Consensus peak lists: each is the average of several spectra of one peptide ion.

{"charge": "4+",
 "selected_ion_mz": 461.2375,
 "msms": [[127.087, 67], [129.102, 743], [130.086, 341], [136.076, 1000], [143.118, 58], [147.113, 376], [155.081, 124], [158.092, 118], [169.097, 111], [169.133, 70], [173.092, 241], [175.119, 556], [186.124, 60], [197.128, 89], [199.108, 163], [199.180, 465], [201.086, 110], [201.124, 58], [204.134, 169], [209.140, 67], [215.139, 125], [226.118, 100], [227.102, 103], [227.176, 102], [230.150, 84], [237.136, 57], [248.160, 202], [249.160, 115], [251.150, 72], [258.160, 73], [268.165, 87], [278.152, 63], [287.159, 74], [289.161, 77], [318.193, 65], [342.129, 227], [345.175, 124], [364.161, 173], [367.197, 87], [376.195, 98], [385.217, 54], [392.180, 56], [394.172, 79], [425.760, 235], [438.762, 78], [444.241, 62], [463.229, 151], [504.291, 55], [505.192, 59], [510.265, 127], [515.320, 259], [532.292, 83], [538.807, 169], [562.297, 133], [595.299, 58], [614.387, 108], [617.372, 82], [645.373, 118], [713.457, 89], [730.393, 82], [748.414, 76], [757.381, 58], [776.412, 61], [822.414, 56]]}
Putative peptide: AEIYNKN[+0.9840]GN[+0.9840]KVELYGK
Probability: 50%
Also possible: AEIYN[+0.9840]KN[+0.9840]GNKVELYGK (35%); something unlisted (15%)
Ion assignments for the leading candidate: 147.113 y1, 204.134 y2, 367.197 y3, 510.265 y13³⁺, 201.086 b2, 129.102 y1-H2O, 130.086 y1-NH3, 186.124 y2-H2O, 173.092 a2, 136.076 immonium Y

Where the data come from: Taxon: Escherichia coli. Fragmentation | HCD.